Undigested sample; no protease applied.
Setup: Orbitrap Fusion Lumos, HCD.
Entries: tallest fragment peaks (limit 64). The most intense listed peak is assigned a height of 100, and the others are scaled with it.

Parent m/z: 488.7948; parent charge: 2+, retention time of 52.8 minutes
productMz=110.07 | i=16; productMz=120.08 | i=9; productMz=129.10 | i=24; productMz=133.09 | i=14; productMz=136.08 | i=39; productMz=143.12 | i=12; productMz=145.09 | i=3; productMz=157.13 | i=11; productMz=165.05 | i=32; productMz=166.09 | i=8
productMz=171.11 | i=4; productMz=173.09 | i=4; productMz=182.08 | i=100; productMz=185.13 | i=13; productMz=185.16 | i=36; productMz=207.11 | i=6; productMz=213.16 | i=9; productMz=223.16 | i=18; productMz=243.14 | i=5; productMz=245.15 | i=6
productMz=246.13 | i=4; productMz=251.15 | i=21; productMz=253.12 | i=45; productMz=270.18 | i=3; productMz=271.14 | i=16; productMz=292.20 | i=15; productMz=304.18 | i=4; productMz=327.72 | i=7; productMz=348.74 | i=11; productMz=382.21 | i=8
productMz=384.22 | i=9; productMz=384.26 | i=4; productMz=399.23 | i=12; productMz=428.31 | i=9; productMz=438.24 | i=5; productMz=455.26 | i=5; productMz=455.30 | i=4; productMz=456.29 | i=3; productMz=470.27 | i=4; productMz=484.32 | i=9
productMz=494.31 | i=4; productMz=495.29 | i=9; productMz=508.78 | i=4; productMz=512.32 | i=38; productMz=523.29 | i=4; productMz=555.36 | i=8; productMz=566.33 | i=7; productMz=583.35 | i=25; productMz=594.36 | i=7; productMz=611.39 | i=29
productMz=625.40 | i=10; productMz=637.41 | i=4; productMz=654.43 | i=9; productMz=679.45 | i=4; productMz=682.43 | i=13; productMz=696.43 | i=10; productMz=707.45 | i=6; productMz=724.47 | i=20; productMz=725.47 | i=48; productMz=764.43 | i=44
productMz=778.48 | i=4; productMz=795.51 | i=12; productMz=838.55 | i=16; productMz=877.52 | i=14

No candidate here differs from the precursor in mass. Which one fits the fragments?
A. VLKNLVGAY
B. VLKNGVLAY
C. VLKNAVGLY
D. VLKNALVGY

Final answer: B, VLKNGVLAY. The matched b and y ions number 8 for A, 10 for B, 8 for C and 6 for D.

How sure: 99%
Ion assignments:
- immonium Y, 136.08
- internal-LA-28, 157.13
- y1, 182.08
- internal-LA, 185.13
- a2, 185.16
- b2, 213.16
- internal-KN, 243.14
- y2, 253.12
- internal-GVL, 270.18
- internal-NGV, 271.14
- internal-NGVL, 384.22
- internal-KNGV, 399.23
- b4, 455.30
- a5, 484.32
- b5-18, 494.31
- b5-17, 495.29
- b5, 512.32
- b6-17, 594.36
- b6, 611.39
- b7-17, 707.45
- b7, 724.47
- y7, 764.43
- b8-17, 778.48
- b8, 795.51
- y8, 877.52